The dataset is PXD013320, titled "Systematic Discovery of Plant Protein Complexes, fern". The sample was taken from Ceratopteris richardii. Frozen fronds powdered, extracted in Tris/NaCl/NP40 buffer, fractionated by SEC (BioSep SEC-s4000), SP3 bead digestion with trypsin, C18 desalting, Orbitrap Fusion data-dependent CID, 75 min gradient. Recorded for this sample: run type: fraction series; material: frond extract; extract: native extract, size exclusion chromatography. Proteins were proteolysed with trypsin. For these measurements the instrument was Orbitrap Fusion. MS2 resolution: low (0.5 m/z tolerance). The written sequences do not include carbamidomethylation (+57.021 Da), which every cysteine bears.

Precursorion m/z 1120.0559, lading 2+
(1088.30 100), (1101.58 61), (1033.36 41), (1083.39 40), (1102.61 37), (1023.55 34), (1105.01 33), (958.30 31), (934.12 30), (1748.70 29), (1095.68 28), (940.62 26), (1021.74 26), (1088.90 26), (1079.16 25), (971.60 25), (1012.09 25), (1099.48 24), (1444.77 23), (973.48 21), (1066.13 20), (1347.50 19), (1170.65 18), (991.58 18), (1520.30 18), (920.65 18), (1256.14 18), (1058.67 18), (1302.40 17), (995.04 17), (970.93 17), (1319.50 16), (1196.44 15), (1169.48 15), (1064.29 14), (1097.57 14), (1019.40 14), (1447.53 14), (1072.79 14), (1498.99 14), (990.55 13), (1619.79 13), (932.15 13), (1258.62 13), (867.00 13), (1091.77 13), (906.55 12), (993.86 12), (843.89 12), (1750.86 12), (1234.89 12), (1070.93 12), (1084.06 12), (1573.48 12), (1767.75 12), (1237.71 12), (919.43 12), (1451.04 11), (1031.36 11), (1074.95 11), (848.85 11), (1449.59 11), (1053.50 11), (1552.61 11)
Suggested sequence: (ac)-M(ox)LAVFSDSVAHGPEALASPGPK 50%
Observed mass: 2238.097 Da
Ion assignments: 1023.55 y11, 990.55 b9-H2O, 1619.79 y17